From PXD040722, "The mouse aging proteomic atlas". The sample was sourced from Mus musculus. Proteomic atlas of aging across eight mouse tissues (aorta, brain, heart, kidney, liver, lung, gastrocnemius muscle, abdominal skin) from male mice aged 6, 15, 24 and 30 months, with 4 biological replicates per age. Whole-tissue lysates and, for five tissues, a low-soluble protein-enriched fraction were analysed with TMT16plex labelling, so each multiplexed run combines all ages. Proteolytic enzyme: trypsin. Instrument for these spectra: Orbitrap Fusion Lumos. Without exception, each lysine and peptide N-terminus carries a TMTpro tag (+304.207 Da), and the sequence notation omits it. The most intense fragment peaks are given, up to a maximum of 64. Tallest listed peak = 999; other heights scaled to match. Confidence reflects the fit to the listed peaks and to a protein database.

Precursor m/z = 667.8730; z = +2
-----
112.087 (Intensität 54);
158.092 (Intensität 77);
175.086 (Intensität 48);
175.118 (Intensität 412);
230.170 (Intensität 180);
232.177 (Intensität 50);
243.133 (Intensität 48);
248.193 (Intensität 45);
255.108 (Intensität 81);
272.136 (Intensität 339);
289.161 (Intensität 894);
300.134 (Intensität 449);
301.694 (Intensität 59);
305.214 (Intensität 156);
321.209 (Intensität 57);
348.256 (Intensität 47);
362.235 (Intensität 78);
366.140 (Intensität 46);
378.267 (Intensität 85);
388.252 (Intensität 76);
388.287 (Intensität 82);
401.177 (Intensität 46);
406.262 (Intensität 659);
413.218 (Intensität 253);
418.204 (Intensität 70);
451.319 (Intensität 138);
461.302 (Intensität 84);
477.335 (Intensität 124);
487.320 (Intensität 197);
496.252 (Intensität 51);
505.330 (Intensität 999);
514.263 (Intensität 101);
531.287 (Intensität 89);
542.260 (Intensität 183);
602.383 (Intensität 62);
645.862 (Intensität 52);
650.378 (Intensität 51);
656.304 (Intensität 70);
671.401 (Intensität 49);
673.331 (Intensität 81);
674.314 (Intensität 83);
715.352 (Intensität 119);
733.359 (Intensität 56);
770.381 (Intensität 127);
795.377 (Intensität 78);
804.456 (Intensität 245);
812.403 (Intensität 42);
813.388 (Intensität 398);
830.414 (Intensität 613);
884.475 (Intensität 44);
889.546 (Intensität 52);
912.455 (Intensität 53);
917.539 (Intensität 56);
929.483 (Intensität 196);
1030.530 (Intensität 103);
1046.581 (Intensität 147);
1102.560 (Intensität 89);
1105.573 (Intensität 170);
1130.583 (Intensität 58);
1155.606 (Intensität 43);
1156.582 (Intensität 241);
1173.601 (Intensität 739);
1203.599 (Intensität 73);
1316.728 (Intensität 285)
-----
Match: TVPW(ox)LENR
Match probability: 90%
Formula: C54[13C]7H96N14[15N]2O17; Monoisotopic mass: 1333.7315 Da; Precursor error: -0.0 ppm; Matched intensity: 68%; Bond coverage: 7 of 7; Protein's organism: Mus musculus; Stretches of unproven order: none
Peak assignments: 175.12 is y1, 289.16 is y2, 418.20 is y3, 531.29 is y4, 733.36 is y5, 830.41 is y6, 929.48 is y7, 406.26 is b1, 505.33 is b2, 602.38 is b3, 804.46 is b4, 917.54 is b5, 1046.58 is b6, 158.09 is y1-NH3, 272.14 is y2-NH3, 401.18 is y3-NH3, 514.26 is y4-NH3, 715.35 is y5-H2O, 812.40 is y6-H2O, 813.39 is y6-NH3, 912.46 is y7-NH3, 487.32 is b2-H2O, 378.27 is a1, 477.34 is a2, 889.55 is a5, 243.13 is int(LE), 300.13 is int(PW(ox)), 413.22 is int(PW(ox)L), 542.26 is int(PW(ox)LE), 656.30 is int(PW(ox)LEN), 112.09 is imm R-NH3, 305.21 is cleaved tag